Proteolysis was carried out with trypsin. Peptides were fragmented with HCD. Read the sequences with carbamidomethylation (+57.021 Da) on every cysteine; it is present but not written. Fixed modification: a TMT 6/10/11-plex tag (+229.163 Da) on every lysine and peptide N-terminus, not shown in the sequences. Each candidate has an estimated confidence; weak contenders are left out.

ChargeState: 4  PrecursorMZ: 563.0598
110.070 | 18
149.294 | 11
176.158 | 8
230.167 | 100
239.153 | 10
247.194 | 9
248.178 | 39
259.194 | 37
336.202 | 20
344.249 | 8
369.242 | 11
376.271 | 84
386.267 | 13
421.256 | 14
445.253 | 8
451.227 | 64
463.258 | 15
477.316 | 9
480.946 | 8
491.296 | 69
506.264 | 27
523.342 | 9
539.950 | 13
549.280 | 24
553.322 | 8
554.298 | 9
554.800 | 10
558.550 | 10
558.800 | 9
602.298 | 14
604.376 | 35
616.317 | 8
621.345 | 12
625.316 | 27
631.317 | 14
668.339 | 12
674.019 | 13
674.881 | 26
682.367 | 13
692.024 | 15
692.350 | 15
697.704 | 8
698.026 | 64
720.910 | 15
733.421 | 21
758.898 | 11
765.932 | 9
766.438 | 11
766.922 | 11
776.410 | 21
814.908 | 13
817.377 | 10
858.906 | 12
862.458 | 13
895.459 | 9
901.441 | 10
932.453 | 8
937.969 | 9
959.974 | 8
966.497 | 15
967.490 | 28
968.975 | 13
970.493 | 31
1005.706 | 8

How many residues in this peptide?
A total of 13 residues.

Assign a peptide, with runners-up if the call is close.
- RPSESDKEEELDK (confidence 99%)

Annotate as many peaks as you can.
376.271 (y1); 491.296 (y2); 604.376 (y3); 733.421 (y4); 862.458 (y5); 674.881 (y7^2); 386.267 (b1); 901.441 (b6); 451.227 (b6^2); 758.898 (b9^2); 506.264 (b9^3); 549.280 (b10^3); 625.316 (b12^3); 553.322 (b3-17); 682.367 (b4-17); 621.345 (b7-17^2); 814.908 (b10-17^2); 558.550 (precursor-18^4); 558.800 (precursor-17^4); 230.167 (tag ion)

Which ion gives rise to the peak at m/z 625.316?
m/z 625.316, ion b12^3, the first 12 residues (RPSESDKEEELD), charge 3+.

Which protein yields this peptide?
A-kinase anchor protein 12 (Akap12, Q9WTQ5, Mus musculus), residues 611 to 623.